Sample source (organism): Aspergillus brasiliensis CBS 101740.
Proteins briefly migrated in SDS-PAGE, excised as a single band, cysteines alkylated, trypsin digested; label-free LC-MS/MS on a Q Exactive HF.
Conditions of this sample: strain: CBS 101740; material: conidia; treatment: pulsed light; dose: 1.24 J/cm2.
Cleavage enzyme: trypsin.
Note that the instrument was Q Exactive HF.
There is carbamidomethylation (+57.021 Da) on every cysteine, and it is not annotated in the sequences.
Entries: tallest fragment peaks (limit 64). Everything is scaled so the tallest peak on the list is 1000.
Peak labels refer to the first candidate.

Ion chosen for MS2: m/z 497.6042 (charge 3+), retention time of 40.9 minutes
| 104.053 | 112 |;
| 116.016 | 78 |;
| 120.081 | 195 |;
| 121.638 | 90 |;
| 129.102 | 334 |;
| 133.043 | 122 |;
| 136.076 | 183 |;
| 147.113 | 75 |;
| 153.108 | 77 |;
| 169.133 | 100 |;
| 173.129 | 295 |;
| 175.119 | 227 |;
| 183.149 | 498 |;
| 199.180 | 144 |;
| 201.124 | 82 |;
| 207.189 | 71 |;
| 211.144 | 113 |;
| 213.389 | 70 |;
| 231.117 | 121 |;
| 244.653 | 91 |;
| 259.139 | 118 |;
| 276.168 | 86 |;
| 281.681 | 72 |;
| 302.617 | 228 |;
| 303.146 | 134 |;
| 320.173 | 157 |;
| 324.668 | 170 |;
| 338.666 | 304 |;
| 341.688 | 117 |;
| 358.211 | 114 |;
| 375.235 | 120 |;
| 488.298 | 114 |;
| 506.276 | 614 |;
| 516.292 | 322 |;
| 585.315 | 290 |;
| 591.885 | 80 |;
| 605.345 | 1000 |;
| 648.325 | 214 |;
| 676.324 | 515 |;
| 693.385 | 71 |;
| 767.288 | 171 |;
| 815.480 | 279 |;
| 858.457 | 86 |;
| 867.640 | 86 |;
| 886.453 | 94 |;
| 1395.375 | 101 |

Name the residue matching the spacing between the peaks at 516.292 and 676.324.
For a gap of 160.032, the match is cysteine (C) with carbamidomethylation, with residue mass 160.031.

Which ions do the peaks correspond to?
* 104.05 = imm M
* 133.04 = imm C(cam)
* 136.08 = imm Y
* 173.13 = internal-VT-CO
* 175.12 = y1
* 183.15 = internal-PI-CO
* 201.12 = internal-VT
* 211.14 = internal-PI
* 231.12 = internal-VM
* 259.14 = y2-NH3
* 276.17 = y2
* 303.15 = b2-NH3
* 320.17 = b2
* 338.67 = b5^2
* 358.21 = y3-NH3
* 375.24 = y3
* 488.30 = a4
* 506.28 = y4
* 516.29 = b4
* 605.35 = y5
* 648.33 = a5
* 676.32 = b5
* 815.48 = y7
* 886.45 = b7

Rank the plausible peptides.
YRPVCPIVMVTR 99%

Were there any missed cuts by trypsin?
Count: 0.

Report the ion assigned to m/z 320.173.
The m/z 320.173 peak is b2, meaning the first 2 residues (YR), charge 1+.

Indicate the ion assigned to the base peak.
That peak, m/z 605.345, is y5: the last 5 residues (VMVTR), charge 1+.